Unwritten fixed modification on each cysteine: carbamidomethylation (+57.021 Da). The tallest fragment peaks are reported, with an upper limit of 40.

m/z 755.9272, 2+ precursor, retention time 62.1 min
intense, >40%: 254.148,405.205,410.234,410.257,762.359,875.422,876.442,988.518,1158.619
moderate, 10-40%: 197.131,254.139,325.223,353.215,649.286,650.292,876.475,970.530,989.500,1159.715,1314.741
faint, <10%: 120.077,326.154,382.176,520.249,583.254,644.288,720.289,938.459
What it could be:
- [Delta:H(2)C(2)]-LGGVGLILIEDETR, probable, 90%
Calculated mass: 1509.8403 Da | Order not fixed by the main ion series: L1-G2, E12-R14
Peak labels: b(2) 197.131, b(3) 254.148, a(4) 325.223, b(4) 353.215, y(3) 405.205, b(5) 410.234, y(4) 520.249, y(5) 649.286, y(6) 762.359, y(7) 875.422, y(8)-H2O 970.530, y(8) 988.518, y(10) 1158.619, y(12) 1314.741

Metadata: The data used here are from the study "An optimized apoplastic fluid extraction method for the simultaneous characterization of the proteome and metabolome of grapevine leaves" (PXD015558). The material is from Vitis vinifera. The study optimises a vacuum-infiltration-centrifugation method to extract apoplastic fluid from grapevine leaves for simultaneous proteome and metabolome profiling. Two cultivars, Trincadeira and Regent, were sampled from clonal plants. Proteins were fractionated by 1D gel and digested in-gel. Experimental condition: material: leaf apoplastic fluid; extract: apoplastic proteins, methanol/ammonium acetate precipitated, in-gel trypsin digest. The digesting enzyme was trypsin. What were the spectra measured on? TripleTOF 6600.